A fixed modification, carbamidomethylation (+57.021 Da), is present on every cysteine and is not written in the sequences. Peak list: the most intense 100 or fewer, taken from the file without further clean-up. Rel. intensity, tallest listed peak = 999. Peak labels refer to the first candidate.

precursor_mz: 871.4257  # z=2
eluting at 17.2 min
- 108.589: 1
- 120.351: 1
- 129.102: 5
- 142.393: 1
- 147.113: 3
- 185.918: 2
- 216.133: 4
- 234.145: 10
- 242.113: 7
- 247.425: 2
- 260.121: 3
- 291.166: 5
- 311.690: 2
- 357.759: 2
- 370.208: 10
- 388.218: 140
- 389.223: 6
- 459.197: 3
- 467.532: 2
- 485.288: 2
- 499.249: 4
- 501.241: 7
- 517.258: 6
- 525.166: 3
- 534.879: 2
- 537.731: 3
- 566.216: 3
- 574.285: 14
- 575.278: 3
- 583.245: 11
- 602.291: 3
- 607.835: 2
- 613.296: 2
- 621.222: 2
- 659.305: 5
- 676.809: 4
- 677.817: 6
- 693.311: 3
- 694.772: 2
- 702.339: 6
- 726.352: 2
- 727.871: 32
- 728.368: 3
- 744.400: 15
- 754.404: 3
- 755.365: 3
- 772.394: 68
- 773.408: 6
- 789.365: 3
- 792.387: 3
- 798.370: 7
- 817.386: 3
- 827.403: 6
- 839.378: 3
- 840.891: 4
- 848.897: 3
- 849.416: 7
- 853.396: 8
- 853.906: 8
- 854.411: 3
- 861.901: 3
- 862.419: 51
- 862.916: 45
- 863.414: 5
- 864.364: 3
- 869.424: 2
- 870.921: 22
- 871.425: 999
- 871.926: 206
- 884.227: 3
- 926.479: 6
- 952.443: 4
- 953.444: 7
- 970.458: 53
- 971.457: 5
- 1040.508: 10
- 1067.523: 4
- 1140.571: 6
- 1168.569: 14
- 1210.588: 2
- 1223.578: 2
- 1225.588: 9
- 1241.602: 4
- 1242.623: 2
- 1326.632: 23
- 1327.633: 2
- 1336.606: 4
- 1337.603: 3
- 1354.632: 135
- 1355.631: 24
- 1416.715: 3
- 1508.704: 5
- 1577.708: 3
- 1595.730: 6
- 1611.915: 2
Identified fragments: 871.425 parent++, 871.926 parent++ iso1, 388.218 y4, 1354.632 b14, 772.394 b8, 970.458 y10, 862.419 parent-H2O++, 862.916 parent-H2O++ iso1, 727.871 y15++, 1355.631 b14 iso1, 1326.632 a14, 744.400 a8, 1168.569 b12, 574.285 y6, 583.245 PGNQGE internal, 234.145 y2, 370.208 y4-H2O, 1040.508 b11, 1225.588 b13, 501.241 b5, 242.113 PGS internal, 798.370 b17++, 1140.571 y12, 677.817 b14++, 702.339 y7, 389.223 y4 iso1, 1595.730 b17, 926.479 b10, 517.258 y5, 971.457 y10 iso1, 659.305 b7, 1508.704 b16, 863.414 parent-H2O++ iso2, 129.102 y1-H2O, 291.166 y3, 1241.602 y13, 1336.606 b14-H2O, 499.249 y5-H2O, 952.443 y10-H2O, 216.133 y2-H2O, 755.365 b8-NH3, 728.368 y15++ iso1, 602.291 b6, 792.387 y16++, 147.113 y1, 1337.603 b14-H2O iso1, 1577.708 b17-H2O, 260.121 a3, 789.365 b17-H2O++, 613.296 b13++, 726.352 b15++, 1327.633 a14 iso1
Top candidate: GTEGRTGLPGNQGEPGSK 99%
PTMs: none
Formula: C70H116N24O28
Calculated mass: 1740.8391 Da
Precursor mass error: -1.3 ppm
Bond coverage: 14 of 17
Neutral mass: 1740.837 Da
Stretches of unproven order: G1-T2, G4-R5, P9-G10

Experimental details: Sample details: run type: standard. Acquired with HCD fragmentation. Sample: chemically synthesised peptides.